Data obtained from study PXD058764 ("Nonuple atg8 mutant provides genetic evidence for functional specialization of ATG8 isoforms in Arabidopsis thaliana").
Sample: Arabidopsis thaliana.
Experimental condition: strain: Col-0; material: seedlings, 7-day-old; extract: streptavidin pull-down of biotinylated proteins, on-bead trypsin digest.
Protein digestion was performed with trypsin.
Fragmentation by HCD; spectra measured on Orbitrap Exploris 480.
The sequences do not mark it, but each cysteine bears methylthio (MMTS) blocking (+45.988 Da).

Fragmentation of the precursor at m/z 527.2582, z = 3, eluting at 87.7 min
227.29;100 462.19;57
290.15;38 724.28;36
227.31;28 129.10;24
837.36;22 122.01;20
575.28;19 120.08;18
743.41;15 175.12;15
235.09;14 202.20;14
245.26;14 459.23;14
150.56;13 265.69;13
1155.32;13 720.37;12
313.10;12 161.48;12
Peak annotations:
imm. F 120.08
y1+ 175.12
y2+ 290.15
internal PVDF 459.23
y4+ 462.19
y5+ 575.28
y6+ 724.28
b7+ 743.41
y7+ 837.36
Proposed peptide: GKPVDFVLCIGDDR
Conf.: fairly high, 90%
Theoretical neutral mass: 1578.7534 Da | Precursor error: -0.4 ppm | Matched intensity: 45% | Bonds covered: 6 of 13 | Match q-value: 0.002 | Source protein: Probable alpha,alpha-trehalose-phosphate synthase [UDP-forming] 7 (TPS7, Q9LMI0) | Stretches of unproven order: G1-V7, G11-D12